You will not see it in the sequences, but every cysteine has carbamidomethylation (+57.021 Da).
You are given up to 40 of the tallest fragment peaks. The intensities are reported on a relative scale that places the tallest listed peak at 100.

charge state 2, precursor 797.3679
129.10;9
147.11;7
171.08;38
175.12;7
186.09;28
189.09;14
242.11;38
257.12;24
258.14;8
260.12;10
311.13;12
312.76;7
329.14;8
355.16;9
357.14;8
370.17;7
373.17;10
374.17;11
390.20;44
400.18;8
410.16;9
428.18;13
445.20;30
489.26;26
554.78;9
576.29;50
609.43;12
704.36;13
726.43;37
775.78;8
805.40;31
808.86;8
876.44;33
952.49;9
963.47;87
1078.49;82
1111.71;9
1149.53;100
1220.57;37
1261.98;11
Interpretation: TSANAADSATQSVNEK
Confidence: near certain
Calculated monoisotopic mass: 1592.7278 Da
Bonds covered: 13 of 15
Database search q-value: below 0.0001
Species: Mytilus edulis
Stretches of unproven order: T1-S2, N14-E15
Fragment matches:
y1 147.11
y3 390.20
y4 489.26
y5 576.29
y6 704.36
y7 805.40
y8 876.44
y9 963.47
y10 1078.49
y11 1149.53
y12 1220.57
b2 189.09
b3 260.12
b4 374.17
b5 445.20
y1-H2O 129.10
y2-H2O 258.14
y3-NH3 373.17
b2-H2O 171.08
b3-H2O 242.11
b4-NH3 357.14
b5-NH3 428.18
int(AN) 186.09
int(ANA) 257.12

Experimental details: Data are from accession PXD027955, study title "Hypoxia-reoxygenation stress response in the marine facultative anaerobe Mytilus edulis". The sample analysed here came from Mytilus edulis. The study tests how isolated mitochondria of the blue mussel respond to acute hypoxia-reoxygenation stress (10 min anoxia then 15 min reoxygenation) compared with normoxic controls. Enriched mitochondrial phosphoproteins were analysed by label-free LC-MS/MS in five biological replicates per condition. The sample: material: digestive gland mitochondria; extract: phosphoprotein enrichment; treatment: hypoxia-reoxygenation (10 min anoxia, 15 min reoxygenation). The protein sample was treated with trypsin for digestion. The spectra were recorded on Q Exactive.